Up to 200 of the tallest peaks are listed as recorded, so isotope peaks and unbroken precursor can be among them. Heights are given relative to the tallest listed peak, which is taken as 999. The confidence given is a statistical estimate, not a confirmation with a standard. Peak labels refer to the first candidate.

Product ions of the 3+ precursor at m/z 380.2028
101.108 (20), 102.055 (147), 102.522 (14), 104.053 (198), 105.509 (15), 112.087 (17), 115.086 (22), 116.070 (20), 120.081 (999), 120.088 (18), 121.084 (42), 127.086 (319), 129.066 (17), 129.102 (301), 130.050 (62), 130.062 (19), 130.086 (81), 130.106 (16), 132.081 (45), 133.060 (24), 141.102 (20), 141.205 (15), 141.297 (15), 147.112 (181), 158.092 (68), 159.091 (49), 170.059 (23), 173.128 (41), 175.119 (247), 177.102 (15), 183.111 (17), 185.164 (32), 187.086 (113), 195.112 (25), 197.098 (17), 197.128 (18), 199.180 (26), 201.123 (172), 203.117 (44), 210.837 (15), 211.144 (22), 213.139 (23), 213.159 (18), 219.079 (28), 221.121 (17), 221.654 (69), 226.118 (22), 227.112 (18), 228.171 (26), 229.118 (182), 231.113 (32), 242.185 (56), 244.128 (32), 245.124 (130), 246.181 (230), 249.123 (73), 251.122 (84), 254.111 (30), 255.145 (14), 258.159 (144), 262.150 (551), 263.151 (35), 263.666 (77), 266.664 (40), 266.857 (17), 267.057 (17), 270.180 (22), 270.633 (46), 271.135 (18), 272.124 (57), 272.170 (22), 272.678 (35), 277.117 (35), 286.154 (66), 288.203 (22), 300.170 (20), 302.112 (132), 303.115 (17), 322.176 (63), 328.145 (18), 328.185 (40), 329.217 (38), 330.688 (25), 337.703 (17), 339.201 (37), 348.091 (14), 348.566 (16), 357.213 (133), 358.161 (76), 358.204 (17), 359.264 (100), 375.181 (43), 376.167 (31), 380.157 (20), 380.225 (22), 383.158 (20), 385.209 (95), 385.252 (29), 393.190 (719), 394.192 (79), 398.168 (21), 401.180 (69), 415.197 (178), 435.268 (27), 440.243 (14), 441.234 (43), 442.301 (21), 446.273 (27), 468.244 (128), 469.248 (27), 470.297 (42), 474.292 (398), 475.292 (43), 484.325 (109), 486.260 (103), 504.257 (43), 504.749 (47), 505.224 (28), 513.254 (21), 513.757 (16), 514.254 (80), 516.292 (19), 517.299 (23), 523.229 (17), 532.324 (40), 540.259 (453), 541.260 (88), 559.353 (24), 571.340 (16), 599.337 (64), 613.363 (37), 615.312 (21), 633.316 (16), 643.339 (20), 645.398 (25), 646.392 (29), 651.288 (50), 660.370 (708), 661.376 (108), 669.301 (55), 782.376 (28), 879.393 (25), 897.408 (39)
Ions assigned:
imm K	101.108
imm E	102.055
imm M	104.053
imm R-NH3	112.087
imm F	120.081
imm F 13C	121.084
y1-NH3	158.092
y1	175.119
y3++	197.098
int DL-CO	201.123
int MS	219.079
int DL	229.118
b2	242.185
int KD	244.128
y2-NH3	245.124
int EF-CO	249.123
y2	262.150
y2 13C	263.151
y4++	270.633
y4++ 13C	271.135
int EF	277.117
b5++	300.170
a3	329.217
b3-H2O	339.201
b3	357.213
int DLE	358.161
y3-H2O	375.181
y3-NH3	376.167
y3	393.190
y3 13C	394.192
a4	442.301
b4	470.297
int DLEF	505.224
y8++	513.254
y8++ 13C	513.757
y4-NH3	523.229
y4	540.259
y4 13C	541.260
a5	571.340
b5	599.337
y5-H2O	651.288
y5	669.301
y6	782.376
y7-H2O	879.393
y7	897.408
Best hit: LKDLEFMSR (confidence 0.99)
Mods: none
Mass error: +1.2 ppm
Explained intensity: 47%
Bond coverage: 8 of 8
Order not shown by the fragments: none

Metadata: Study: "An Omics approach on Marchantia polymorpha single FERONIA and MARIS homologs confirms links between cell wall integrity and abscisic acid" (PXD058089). Source organism: Marchantia polymorpha. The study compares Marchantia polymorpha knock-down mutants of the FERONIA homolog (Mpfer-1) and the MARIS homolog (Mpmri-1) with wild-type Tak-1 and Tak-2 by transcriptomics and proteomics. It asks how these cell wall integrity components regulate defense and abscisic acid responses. Conditions of this sample: run type: fraction series; material: thallus with rhizoids; pooled conditions: Tak-1, Tak-2, Mpfer-1, Mpmri-1; extract: strong cation exchange fractionation; fraction: SCX fraction 8. The digestion used trypsin. How were the spectra acquired? On Q Exactive Plus, using HCD.